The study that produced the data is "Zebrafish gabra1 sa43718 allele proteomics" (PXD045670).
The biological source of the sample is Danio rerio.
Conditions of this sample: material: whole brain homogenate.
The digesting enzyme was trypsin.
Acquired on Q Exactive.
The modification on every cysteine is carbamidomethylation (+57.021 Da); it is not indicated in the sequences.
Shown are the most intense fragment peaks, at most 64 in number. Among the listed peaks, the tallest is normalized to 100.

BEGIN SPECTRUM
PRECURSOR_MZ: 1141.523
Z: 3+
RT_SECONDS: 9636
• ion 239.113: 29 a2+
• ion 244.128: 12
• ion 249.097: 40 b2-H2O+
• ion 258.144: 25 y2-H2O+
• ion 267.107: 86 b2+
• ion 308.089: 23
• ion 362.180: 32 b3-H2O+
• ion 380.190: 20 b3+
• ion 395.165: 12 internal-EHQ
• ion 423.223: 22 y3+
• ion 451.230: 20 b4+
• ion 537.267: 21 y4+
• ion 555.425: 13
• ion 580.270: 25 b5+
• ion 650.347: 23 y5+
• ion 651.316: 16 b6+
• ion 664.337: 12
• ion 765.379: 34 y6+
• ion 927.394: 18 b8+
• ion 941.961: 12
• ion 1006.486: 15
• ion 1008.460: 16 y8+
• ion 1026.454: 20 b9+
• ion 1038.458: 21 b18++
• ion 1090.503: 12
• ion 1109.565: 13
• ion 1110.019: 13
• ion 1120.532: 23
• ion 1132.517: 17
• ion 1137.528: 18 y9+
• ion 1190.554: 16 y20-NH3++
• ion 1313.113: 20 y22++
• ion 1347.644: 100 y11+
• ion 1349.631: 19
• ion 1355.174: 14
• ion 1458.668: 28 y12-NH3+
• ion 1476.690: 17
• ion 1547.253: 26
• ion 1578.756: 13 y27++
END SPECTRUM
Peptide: HELAEAM[Oxidation]EVEQEGLVEHQPLEQDDLNFEK
ID confidence: 99%
PTMs: oxidation on M7; Elemental formula: C146H224N38O55S; Share of listed intensity explained: 74%; Backbone bonds with an ion: 15 of 28; Precursor neutral mass: 3421.547 Da